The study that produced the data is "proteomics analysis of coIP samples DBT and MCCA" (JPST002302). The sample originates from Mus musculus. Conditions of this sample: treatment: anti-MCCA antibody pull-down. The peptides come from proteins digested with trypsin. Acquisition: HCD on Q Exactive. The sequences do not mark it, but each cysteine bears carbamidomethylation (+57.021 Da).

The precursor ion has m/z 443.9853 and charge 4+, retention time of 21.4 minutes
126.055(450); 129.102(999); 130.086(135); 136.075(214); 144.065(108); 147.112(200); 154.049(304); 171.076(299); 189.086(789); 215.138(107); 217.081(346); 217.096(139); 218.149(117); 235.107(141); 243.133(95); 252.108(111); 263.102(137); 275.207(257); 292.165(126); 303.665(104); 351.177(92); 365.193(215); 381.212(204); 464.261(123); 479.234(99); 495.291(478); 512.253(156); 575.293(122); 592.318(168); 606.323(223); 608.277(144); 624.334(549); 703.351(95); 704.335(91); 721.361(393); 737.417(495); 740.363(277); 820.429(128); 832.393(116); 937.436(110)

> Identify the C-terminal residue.
K, that is, lysine.

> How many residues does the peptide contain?
15 residues.

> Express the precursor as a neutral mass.
The m/z less the proton mass (1.00728), all multiplied by 4, is 1771.912 Da.

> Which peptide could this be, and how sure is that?
SELNHVQEVLEGYKK
Confidence: confident, 99%

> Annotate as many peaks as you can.
129.102 -> y1-H2O, 130.086 -> y1-NH3, 136.075 -> Imm-Y, 147.112 -> y1, 189.086 -> a2, 215.138 -> int EL-CO, 217.081 -> b2, 243.133 -> int EL, 252.108 -> int NH, 275.207 -> y2, 292.165 -> int YK, 303.665 -> y5-H2O(2+), 351.177 -> int NHV, 365.193 -> int LNH, 464.261 -> int LNHV, 479.234 -> int NHVQ, 495.291 -> y4, 575.293 -> b10(2+), 606.323 -> y5-H2O, 624.334 -> y5, 737.417 -> y6, 937.436 -> b8

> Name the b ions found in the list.
b2, b8 and b10.

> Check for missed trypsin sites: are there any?
The enzyme failed to cut after K14, giving a count of 1.

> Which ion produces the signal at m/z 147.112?
That peak, m/z 147.112, is y1: the last residue (K), charge 1+.

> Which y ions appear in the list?
y1, y2, y4, y5 and y6.